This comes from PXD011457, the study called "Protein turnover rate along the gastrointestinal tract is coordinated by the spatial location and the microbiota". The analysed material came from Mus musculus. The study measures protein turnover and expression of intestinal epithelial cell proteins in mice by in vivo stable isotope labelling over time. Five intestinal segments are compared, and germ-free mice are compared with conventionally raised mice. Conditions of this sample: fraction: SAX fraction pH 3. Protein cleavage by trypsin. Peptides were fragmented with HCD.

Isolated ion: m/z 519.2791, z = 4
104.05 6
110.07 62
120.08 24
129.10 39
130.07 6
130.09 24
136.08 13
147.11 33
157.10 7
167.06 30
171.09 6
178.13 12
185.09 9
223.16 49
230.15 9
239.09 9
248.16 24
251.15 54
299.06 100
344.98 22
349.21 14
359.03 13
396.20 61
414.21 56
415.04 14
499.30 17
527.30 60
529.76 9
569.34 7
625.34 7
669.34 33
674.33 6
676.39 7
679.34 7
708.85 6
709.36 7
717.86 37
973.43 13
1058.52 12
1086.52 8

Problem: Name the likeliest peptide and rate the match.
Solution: HIYLLPSGRINMC[+57.0215]GLTTK
Posterior probability: 0.99
Alternatives: none in contention

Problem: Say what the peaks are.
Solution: M immonium at 104.05, H immonium at 110.07, y1-H2O at 129.10, y1-NH3 at 130.09, Y immonium at 136.08, y1 at 147.11, internal-PS-CO at 157.10, internal-PS at 185.09, a2 at 223.16, y2-H2O at 230.15, y2 at 248.16, b2 at 251.15, y3 at 349.21, b3-H2O at 396.20, b3 at 414.21, a4 at 499.30, b4 at 527.30, internal-PSGRIN at 625.34, y12++ at 669.34, y6 at 679.34, y13-H2O++ at 708.85, y13-NH3++ at 709.36, y13++ at 717.86

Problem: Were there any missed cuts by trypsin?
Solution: Yes; the enzyme missed 1, after R9.

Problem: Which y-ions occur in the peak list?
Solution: y1, y2, y3, y6, y12 and y13.

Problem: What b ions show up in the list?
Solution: b2, b3 and b4.